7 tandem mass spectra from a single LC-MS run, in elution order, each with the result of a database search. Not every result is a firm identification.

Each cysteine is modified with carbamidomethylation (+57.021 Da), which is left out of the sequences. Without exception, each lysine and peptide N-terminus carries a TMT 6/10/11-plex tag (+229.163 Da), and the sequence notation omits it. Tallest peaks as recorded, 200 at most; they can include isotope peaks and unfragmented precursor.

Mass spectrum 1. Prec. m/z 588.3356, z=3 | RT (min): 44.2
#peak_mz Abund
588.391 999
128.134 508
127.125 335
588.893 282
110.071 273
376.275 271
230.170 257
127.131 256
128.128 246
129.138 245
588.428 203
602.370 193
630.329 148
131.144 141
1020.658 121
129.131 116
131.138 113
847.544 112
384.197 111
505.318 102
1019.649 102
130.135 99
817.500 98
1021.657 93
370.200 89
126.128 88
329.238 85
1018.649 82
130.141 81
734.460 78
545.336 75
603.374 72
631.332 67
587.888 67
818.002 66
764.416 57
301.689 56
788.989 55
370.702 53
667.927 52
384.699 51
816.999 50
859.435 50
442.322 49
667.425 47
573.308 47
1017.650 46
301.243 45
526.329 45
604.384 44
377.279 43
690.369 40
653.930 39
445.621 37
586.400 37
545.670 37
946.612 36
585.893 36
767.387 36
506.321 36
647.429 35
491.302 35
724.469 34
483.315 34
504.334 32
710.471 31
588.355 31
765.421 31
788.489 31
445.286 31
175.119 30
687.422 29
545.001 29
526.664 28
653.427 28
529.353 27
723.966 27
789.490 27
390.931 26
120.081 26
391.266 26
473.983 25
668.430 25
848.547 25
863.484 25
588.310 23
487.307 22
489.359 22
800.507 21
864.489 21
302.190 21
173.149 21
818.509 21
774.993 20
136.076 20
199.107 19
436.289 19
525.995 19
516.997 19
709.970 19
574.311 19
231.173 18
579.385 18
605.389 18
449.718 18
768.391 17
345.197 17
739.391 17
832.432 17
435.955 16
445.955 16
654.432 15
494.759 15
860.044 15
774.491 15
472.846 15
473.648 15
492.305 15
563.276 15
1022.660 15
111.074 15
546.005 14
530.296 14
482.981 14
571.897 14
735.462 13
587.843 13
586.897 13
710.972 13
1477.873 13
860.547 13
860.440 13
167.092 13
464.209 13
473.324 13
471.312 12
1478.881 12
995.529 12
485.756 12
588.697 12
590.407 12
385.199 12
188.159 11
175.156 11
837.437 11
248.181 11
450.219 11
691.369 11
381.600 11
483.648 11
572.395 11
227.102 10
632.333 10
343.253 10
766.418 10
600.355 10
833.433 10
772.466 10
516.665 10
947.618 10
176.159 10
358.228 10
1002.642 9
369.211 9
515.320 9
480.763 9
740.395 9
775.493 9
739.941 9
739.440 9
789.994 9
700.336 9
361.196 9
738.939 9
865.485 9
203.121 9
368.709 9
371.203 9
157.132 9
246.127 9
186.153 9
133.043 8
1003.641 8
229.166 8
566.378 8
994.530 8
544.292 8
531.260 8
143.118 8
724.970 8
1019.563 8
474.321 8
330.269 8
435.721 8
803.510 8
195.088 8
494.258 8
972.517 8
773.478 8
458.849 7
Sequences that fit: {"QIEGSDLSSLQK": 0.90}
Protein match: Dermokine (Dmkn, Q6P253)
Observed mass: 1761.985 Da
Order taken from the database: G4-D6, S8-L10
Assigned peaks: y1 at 376.275, y2 at 504.334, b1 at 358.228, b2 at 471.312, b3 at 600.355, b6 at 859.435, b7 at 972.517, y2-NH3 at 487.307, y4-NH3 at 687.422, tag ion at 230.170, tag reporter at 126.128, tag reporter at 127.125, tag reporter at 127.131, tag reporter at 128.128, tag reporter at 128.134, tag reporter at 129.131, tag reporter at 129.138, tag reporter at 130.135, tag reporter at 130.141, tag reporter at 131.138, tag reporter at 131.144, tag ion isotope at 231.173, y1 isotope at 377.279, b6 isotope at 860.440
Another precursor seems to contribute: VLSGTLK, 2+, precursor 588.39. Ions: b2 at 442.322, y2 at 489.359, b3 at 529.353, y3 at 590.407, y4 at 647.429, y5 at 734.460, b6 at 800.507, y6 at 847.544

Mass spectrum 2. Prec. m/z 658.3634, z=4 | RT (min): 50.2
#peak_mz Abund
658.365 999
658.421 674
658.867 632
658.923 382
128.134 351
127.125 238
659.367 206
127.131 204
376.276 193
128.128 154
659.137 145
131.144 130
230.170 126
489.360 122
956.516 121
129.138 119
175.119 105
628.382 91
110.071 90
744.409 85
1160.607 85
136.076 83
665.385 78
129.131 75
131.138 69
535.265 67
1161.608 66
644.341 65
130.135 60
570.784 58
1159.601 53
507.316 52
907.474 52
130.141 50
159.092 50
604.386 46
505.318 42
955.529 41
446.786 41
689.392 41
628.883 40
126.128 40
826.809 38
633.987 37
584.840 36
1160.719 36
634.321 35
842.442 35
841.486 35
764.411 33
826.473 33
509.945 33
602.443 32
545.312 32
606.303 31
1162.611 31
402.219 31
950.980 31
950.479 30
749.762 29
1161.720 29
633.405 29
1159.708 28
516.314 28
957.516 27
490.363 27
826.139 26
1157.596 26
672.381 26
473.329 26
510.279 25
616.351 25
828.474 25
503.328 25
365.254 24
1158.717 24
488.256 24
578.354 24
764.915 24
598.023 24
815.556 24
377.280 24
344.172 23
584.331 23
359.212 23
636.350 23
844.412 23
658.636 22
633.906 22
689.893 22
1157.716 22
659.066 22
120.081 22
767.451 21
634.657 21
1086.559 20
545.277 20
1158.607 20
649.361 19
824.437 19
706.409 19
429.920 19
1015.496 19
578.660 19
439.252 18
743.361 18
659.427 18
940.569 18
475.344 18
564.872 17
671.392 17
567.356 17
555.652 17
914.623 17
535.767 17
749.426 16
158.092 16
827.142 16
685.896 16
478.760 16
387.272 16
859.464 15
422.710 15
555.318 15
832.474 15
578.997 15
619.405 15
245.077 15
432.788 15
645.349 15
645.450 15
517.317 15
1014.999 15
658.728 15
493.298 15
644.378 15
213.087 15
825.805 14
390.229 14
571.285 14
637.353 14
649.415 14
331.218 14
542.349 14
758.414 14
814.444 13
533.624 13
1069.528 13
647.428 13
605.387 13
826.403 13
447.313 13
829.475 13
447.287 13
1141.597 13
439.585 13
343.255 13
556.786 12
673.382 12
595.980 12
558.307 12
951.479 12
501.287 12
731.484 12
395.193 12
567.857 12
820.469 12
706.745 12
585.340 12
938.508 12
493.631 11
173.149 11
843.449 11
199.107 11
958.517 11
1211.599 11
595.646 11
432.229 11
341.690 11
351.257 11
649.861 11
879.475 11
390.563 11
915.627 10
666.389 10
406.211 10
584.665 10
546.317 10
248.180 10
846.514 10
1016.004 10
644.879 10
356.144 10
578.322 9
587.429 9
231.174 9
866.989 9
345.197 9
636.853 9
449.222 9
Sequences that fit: {"DSLHEKFPDAGEDELLK": 0.99}
Protein match: Ras GTPase-activating-like protein IQGAP1 (Iqgap1, Q9JKF1)
Observed mass: 2629.424 Da
Order taken from the database: P8-D9, G11-E12
Assigned peaks: y1 at 376.276, y2 at 489.360, y3 at 602.443, y4 at 731.484, y5 at 846.514, b1 at 345.197, b2 at 432.229, b3 at 545.312, b4 2+ at 341.690, b5 2+ at 406.211, b6 2+ at 584.840, b6 3+ at 390.229, b7 3+ at 439.252, b9 2+ at 764.411, b9 3+ at 509.945, b10 3+ at 533.624, b12 3+ at 595.646, b13 2+ at 950.479, b13 3+ at 633.987, b14 2+ at 1014.999, p 4+ at 658.365, imm. H at 110.071, imm. F at 120.081, tag ion at 230.170, tag reporter at 126.128, tag reporter at 127.125, tag reporter at 127.131, tag reporter at 128.128, tag reporter at 128.134, tag reporter at 129.131, tag reporter at 129.138, tag reporter at 130.135, tag reporter at 130.141, tag reporter at 131.138, tag reporter at 131.144, tag ion isotope at 231.174, y1 isotope at 377.280, b6 3+ isotope at 390.563, b7 3+ isotope at 439.585, y2 isotope at 490.363, b9 3+ isotope at 510.279, b3 isotope at 546.317, b6 2+ isotope at 585.340, b12 3+ isotope at 595.980, b13 3+ isotope at 634.321, b13 3+ 2nd isotope at 634.657, b9 2+ isotope at 764.915, b13 2+ isotope at 950.980, b13 2+ 2nd isotope at 951.479, b14 2+ isotope at 1015.496, b14 2+ 2nd isotope at 1016.004

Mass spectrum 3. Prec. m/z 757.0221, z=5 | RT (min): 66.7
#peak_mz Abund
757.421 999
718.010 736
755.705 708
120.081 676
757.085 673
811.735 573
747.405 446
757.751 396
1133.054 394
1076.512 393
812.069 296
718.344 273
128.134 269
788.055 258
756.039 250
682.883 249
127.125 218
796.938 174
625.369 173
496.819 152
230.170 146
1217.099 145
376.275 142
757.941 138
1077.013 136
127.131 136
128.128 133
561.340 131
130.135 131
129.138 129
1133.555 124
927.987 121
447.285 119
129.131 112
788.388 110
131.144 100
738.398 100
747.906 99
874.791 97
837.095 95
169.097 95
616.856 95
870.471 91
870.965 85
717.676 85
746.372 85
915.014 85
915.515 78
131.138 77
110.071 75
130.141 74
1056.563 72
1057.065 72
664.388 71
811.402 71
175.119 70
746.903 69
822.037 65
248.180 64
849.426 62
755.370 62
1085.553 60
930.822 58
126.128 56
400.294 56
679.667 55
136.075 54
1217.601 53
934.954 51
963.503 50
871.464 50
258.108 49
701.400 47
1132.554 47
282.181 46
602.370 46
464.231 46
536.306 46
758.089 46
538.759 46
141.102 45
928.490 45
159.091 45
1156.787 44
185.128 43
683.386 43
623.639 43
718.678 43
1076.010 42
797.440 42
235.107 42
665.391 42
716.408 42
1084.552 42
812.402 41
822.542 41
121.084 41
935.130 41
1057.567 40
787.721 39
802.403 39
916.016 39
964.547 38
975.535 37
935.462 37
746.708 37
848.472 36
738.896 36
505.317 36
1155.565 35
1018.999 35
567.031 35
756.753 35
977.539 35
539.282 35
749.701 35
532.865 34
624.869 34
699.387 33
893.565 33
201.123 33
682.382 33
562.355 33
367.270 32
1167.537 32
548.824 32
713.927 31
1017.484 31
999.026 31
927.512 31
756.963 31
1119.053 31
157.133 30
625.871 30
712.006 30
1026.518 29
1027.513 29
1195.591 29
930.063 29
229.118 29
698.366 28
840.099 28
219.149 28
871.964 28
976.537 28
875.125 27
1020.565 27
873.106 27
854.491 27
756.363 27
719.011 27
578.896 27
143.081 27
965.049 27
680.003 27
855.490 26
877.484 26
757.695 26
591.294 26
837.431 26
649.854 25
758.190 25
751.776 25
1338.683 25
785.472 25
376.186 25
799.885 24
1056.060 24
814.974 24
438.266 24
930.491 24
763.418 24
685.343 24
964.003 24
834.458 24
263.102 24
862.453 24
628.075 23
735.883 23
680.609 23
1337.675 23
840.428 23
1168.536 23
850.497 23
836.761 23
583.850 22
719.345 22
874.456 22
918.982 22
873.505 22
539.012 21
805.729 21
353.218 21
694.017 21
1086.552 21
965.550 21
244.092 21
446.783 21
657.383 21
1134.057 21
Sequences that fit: {"HIDDKVFLTTAEVISQQVSDKHLQEGR": 0.60}
Observed mass: 3780.074 Da
Assigned peaks: y1 at 175.119, y7 2+ at 548.824, y9 2+ at 649.854, y10 2+ at 699.387, y11 2+ at 763.418, y14 2+ at 927.512, b6 2+ at 583.850, b7 2+ at 657.383, b8 2+ at 713.927, b10 2+ at 814.974, b11 2+ at 850.497, b12 2+ at 915.014, b13 2+ at 964.547, y13-NH3 2+ at 862.453, y14-NH3 2+ at 918.982, imm. H at 110.071, imm. F at 120.081, tag ion at 230.170, tag reporter at 126.128, tag reporter at 127.125, tag reporter at 127.131, tag reporter at 128.128, tag reporter at 128.134, tag reporter at 129.131, tag reporter at 129.138, tag reporter at 130.135, tag reporter at 130.141, tag reporter at 131.138, tag reporter at 131.144, imm. F isotope at 121.084, b12 2+ isotope at 915.515, b12 2+ 2nd isotope at 916.016, b13 2+ isotope at 965.049, b13 2+ 2nd isotope at 965.550
Another precursor seems to contribute: GVLSDFMTDVPVDPGVVHR, 3+, precursor 757.07. Ions: y6 at 664.388, b5 at 701.400, b6 at 848.472, y9 at 975.535, b9 at 1195.591

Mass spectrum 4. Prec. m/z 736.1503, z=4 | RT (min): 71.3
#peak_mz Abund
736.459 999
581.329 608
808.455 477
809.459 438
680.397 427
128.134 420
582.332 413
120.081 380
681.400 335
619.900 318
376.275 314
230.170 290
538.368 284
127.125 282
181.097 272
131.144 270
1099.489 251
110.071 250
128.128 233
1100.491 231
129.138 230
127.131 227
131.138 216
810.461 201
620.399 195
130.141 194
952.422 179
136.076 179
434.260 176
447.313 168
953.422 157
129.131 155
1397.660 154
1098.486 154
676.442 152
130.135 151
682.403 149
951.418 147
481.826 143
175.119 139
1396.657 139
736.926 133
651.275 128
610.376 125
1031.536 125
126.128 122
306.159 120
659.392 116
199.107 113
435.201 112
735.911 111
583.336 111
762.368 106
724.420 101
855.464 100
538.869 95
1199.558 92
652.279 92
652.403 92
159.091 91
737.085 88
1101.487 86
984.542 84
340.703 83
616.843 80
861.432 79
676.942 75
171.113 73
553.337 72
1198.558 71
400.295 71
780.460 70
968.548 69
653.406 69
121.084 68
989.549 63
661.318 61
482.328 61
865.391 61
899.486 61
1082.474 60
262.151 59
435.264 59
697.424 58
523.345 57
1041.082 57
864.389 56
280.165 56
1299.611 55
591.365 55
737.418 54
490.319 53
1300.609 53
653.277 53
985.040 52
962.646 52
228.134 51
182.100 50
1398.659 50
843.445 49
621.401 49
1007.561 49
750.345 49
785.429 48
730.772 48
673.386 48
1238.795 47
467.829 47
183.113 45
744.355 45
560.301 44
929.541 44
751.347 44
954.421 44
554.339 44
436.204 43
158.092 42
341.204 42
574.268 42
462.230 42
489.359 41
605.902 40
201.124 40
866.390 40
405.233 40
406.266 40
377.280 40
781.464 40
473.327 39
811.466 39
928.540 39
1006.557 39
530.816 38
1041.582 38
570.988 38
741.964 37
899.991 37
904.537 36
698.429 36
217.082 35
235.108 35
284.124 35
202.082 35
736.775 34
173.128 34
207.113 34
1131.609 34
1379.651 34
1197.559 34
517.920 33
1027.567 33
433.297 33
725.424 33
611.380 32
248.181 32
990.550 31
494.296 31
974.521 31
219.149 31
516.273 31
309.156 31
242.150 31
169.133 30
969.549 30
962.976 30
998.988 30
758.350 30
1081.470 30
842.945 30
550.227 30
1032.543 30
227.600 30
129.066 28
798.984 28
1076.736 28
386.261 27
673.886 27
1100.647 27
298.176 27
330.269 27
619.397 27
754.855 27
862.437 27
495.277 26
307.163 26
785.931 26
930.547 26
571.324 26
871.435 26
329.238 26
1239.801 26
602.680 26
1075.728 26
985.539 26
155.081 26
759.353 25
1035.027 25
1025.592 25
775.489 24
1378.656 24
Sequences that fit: {"GVCDTVLGLLDSHLIKGAGDAESR": 0.90}
Protein match: 14-3-3 protein sigma (Sfn, O70456)
Observed mass: 2940.572 Da
Order taken from the database: G1-V2, C3-D4, S12-H13, K16-D20, A21-E22
Assigned peaks: y1 at 175.119, y2 at 262.151, y4 at 462.230, y9 2+ at 560.301, y10 2+ at 616.843, y11 2+ at 673.386, y13 2+ at 785.429, y14 2+ at 842.945, y15 2+ at 899.486, y17 2+ at 984.542, y18 2+ at 1041.082, b2 at 386.261, b4 at 661.318, b5 at 762.368, b6 at 861.432, b7 at 974.521, b8 at 1031.536, b14 2+ at 855.464, y1-NH3 at 158.092, b5-H2O at 744.355, imm. H at 110.071, tag ion at 230.170, tag reporter at 126.128, tag reporter at 127.125, tag reporter at 127.131, tag reporter at 128.128, tag reporter at 128.134, tag reporter at 129.131, tag reporter at 129.138, tag reporter at 130.135, tag reporter at 130.141, tag reporter at 131.138, tag reporter at 131.144, y11 2+ isotope at 673.886, y13 2+ isotope at 785.931, y14 2+ isotope at 843.445, b6 isotope at 862.437, y15 2+ isotope at 899.991, y17 2+ isotope at 985.040, y17 2+ 2nd isotope at 985.539, b8 isotope at 1032.543, y18 2+ isotope at 1041.582
Another precursor seems to contribute: GFFVQPTVFSNVTDEMR, 3+, precursor 735.04. Ions: y2 at 306.159, b2 at 434.260, y3 at 435.201, y4 at 550.227, b3 at 581.329, y5 at 651.275, b4 at 680.397, y6 at 750.345, b5 at 808.455, y7 at 864.389, y8 at 951.418, b7 at 1006.557, y9 at 1098.486, y10 at 1197.559

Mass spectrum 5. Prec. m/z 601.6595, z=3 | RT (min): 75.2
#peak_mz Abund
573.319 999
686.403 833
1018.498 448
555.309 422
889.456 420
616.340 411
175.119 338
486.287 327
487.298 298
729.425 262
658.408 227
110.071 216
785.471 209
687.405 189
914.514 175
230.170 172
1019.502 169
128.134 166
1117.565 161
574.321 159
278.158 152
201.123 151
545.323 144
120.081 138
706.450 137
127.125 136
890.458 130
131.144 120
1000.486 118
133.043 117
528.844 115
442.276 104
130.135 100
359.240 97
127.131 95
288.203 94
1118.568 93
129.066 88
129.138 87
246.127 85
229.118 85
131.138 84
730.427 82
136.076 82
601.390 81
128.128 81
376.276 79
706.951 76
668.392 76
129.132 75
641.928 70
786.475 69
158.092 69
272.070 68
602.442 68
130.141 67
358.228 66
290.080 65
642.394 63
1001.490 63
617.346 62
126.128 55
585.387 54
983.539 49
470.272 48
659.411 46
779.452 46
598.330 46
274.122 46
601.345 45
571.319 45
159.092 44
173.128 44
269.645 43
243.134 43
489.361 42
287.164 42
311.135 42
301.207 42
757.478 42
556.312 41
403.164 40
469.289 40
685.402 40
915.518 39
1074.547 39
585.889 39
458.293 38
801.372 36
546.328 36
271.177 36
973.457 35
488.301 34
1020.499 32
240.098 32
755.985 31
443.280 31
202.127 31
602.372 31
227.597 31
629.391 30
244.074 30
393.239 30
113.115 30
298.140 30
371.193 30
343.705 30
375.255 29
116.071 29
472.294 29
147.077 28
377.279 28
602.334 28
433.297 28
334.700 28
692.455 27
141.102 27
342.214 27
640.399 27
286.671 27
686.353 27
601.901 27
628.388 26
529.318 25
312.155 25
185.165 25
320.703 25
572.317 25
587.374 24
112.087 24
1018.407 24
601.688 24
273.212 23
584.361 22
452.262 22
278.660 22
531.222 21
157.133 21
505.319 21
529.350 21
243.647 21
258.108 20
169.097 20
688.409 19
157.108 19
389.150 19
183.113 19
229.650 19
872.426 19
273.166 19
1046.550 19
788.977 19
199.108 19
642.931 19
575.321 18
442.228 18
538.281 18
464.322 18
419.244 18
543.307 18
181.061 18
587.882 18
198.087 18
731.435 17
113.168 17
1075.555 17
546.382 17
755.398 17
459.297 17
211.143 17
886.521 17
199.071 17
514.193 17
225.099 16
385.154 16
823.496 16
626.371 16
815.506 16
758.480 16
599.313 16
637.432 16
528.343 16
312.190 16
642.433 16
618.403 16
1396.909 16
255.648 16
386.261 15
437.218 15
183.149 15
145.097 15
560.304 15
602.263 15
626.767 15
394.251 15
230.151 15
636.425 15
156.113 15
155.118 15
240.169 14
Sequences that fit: {"AGQSLVECLEQALR": 0.99}
Protein match: Ectonucleoside triphosphate diphosphohydrolase 2 (Entpd2, O55026)
Observed mass: 1801.957 Da
Order taken from the database: none
Assigned peaks: y1 at 175.119, y2 at 288.203, y3 at 359.240, y4 at 487.298, y5 at 616.340, y6 at 729.425, y7 at 889.456, y8 at 1018.498, y9 at 1117.565, b1 at 301.207, b2 at 358.228, b3 at 486.287, b4 at 573.319, b5 at 686.403, b6 at 785.471, b7 at 914.514, b8 at 1074.547, y1-H2O at 157.108, y1-NH3 at 158.092, y2-NH3 at 271.177, y3-NH3 at 342.214, y4-H2O at 469.289, y4-NH3 at 470.272, y5-H2O at 598.330, y5-NH3 at 599.313, y7-NH3 at 872.426, y8-H2O at 1000.486, b4-H2O at 555.309, b5-H2O at 668.392, a1 at 273.212, a3 at 458.293, a4 at 545.323, a5 at 658.408, a6 at 757.478, a7 at 886.521, a8 at 1046.550, SL-CO internal at 173.128, SL-H2O internal at 183.113, SL internal at 201.123, VE internal at 229.118, EQ-H2O internal at 240.098, LE internal at 243.134, CL-CO internal at 246.127, EQ internal at 258.108, EC-H2O internal at 272.070, CL internal at 274.122, EC internal at 290.080, LEQ internal at 371.193, ECL-H2O internal at 385.154, VEC internal at 389.150, ECL internal at 403.164, LEQA internal at 442.228, CLEQ internal at 531.222, imm. R-NH3 at 112.087, imm. C(cam) at 133.043, tag ion at 230.170, tag reporter at 126.128, tag reporter at 127.125, tag reporter at 127.131, tag reporter at 128.128, tag reporter at 128.134, tag reporter at 129.132, tag reporter at 129.138, tag reporter at 130.135, tag reporter at 130.141, tag reporter at 131.138, tag reporter at 131.144, SL internal isotope at 202.127, a3 isotope at 459.297, y4 isotope at 488.301, a4 isotope at 546.328, b4-H2O isotope at 556.312, b4 isotope at 574.321, b4 2nd isotope at 575.321, y5 isotope at 617.346, a5 isotope at 659.411, b5 isotope at 687.405, b5 2nd isotope at 688.409, y6 isotope at 730.427, y6 2nd isotope at 731.435, a6 isotope at 758.480, b6 isotope at 786.475, y7 isotope at 890.458, b7 isotope at 915.518, y8-H2O isotope at 1001.490, y8 isotope at 1019.502, y8 2nd isotope at 1020.499, b8 isotope at 1075.555, y9 isotope at 1118.568

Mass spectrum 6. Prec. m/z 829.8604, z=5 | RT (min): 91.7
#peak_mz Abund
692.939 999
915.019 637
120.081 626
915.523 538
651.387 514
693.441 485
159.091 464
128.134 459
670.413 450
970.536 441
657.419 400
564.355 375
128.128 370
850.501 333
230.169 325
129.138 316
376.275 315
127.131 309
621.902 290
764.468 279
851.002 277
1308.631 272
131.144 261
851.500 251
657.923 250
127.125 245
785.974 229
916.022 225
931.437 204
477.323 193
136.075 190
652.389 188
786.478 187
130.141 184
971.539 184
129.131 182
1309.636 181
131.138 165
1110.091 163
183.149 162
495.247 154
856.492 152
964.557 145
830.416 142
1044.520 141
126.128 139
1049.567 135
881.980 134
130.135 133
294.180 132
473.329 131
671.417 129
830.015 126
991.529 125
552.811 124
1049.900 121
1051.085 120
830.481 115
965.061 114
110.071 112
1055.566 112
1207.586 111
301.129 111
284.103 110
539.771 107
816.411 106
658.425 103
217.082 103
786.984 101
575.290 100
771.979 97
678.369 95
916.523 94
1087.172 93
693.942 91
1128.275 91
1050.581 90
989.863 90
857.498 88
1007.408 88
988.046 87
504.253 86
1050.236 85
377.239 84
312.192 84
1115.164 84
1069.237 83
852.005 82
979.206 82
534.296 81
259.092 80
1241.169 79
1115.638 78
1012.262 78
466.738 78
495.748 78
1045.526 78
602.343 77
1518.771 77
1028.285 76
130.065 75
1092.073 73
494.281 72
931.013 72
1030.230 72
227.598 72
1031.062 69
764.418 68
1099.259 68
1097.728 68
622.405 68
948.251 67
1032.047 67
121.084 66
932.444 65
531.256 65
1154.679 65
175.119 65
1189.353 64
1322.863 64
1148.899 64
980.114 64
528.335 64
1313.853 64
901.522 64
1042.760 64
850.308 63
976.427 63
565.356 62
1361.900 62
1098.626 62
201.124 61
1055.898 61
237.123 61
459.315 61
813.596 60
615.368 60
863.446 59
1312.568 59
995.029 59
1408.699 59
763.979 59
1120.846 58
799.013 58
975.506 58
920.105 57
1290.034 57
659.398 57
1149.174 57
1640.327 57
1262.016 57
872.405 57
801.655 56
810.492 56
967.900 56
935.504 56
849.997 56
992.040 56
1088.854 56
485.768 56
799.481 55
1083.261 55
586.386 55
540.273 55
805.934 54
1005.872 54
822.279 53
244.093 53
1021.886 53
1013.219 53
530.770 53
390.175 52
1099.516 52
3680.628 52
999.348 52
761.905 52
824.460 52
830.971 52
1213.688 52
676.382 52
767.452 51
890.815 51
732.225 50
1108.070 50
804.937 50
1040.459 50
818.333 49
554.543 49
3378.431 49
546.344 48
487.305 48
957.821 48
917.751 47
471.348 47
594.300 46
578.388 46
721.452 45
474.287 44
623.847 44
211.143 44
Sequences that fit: {"ILKPNFAAAWEEVGDAFEKEETFALSSTK": 0.99}
Protein match: Coatomer subunit gamma-2 (Copg2, Q9QXK3)
Observed mass: 4144.266 Da
Order taken from the database: I1-K3, P4-F6, G14-A16, F17-A24
Assigned peaks: y1 at 376.275, y2 at 477.323, y3 at 564.355, y4 at 651.387, y5 at 764.468, y13 2+ at 988.046, b3 at 813.596, b6 2+ at 586.386, b7 2+ at 621.902, b8 2+ at 657.419, b9 2+ at 692.939, b10 2+ at 785.974, b11 2+ at 850.501, b12 2+ at 915.019, b13 2+ at 964.557, y2-H2O at 459.315, y3-H2O at 546.344, LS internal at 201.124, GDA internal at 244.093, EE internal at 259.092, LK internal at 471.348, EK internal at 487.305, imm. F at 120.081, imm. W at 159.091, tag ion at 230.169, tag reporter at 126.128, tag reporter at 127.125, tag reporter at 127.131, tag reporter at 128.128, tag reporter at 128.134, tag reporter at 129.131, tag reporter at 129.138, tag reporter at 130.135, tag reporter at 130.141, tag reporter at 131.138, tag reporter at 131.144, imm. F isotope at 121.084, y3 isotope at 565.356, b7 2+ isotope at 622.405, y4 isotope at 652.389, b8 2+ isotope at 657.923, b8 2+ 2nd isotope at 658.425, b9 2+ isotope at 693.441, b9 2+ 2nd isotope at 693.942, b10 2+ isotope at 786.478, b10 2+ 2nd isotope at 786.984, b11 2+ isotope at 851.002, b11 2+ 2nd isotope at 851.500, b11 2+ 3rd isotope at 852.005, b12 2+ isotope at 915.523, b12 2+ 2nd isotope at 916.022, b12 2+ 3rd isotope at 916.523, b13 2+ isotope at 965.061

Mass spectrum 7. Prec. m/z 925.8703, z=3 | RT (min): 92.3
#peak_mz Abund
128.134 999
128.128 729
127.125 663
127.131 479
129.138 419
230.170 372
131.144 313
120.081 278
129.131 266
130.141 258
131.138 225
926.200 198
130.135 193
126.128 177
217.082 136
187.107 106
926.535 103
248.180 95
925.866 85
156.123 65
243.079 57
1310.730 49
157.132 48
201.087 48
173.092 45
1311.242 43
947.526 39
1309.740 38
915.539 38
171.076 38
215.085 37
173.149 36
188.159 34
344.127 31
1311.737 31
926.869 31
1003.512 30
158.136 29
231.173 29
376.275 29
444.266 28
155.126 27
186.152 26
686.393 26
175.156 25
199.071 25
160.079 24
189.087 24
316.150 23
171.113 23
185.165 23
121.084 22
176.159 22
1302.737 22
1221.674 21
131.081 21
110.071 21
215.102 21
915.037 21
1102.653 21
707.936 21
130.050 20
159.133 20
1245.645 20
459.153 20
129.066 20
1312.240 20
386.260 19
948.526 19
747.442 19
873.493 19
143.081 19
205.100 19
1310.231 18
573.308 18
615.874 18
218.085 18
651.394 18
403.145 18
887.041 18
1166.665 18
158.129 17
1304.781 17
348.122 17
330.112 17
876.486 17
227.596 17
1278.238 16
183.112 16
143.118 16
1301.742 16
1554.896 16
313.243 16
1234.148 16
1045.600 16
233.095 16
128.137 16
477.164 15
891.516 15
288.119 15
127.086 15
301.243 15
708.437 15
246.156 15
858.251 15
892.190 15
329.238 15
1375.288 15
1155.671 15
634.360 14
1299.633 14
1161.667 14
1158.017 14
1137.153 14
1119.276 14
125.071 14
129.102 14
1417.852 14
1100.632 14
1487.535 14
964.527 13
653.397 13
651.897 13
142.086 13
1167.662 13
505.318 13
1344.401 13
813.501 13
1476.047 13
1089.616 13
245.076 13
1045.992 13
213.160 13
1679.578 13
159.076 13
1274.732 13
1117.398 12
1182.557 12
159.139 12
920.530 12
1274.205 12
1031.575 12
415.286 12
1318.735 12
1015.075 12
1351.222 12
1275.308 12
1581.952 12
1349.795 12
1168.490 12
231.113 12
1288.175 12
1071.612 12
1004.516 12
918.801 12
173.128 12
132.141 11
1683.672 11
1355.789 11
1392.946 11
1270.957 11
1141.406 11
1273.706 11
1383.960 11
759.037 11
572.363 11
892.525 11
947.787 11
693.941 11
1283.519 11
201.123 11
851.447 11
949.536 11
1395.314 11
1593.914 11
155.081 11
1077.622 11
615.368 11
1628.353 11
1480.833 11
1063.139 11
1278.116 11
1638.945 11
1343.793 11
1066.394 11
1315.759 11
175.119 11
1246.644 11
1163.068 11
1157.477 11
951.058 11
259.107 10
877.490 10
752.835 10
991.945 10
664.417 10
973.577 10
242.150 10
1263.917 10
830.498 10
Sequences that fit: {"VDELTTDLEILKAEIEEK": 0.90}
Protein match: Dynactin subunit 1 (Dctn1, O08788)
Observed mass: 2774.589 Da
Order taken from the database: T5-D7
Assigned peaks: y1 at 376.275, y2 at 505.318, y3 at 634.360, y4 at 747.442, y5 at 876.486, y6 at 947.526, y7 at 1304.781, y8 at 1417.852, y10 2+ at 830.498, y11 2+ at 887.041, y14 2+ at 1045.600, y16 2+ at 1166.665, b1 at 329.238, b2 at 444.266, b3 at 573.308, b4 at 686.393, b7 at 1003.512, b9 at 1245.645, b12 2+ at 915.037, b14 2+ at 1015.075, b15 2+ at 1071.612, a1 at 301.243, p 3+ at 925.866, tag ion at 230.170, tag reporter at 126.128, tag reporter at 127.125, tag reporter at 127.131, tag reporter at 128.128, tag reporter at 128.134, tag reporter at 128.137, tag reporter at 129.131, tag reporter at 129.138, tag reporter at 130.135, tag reporter at 130.141, tag reporter at 131.138, tag reporter at 131.144, tag reporter isotope at 132.141, tag ion isotope at 231.173, y5 isotope at 877.490, b12 2+ isotope at 915.539, p 3+ isotope at 926.200, p 3+ 2nd isotope at 926.535, p 3+ 3rd isotope at 926.869, y6 isotope at 948.526, y6 2nd isotope at 949.536, b7 isotope at 1004.516, b9 isotope at 1246.644

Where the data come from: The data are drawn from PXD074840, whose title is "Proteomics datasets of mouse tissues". The sample was prepared from Mus musculus. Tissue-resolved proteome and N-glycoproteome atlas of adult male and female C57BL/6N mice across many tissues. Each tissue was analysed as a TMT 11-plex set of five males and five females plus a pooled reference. Sample conditions: strain: C57BL/6N; sex: male and female mixed in TMT set. The protease used was trypsin. MS/MS on Orbitrap Exploris 240, fragmentation by HCD.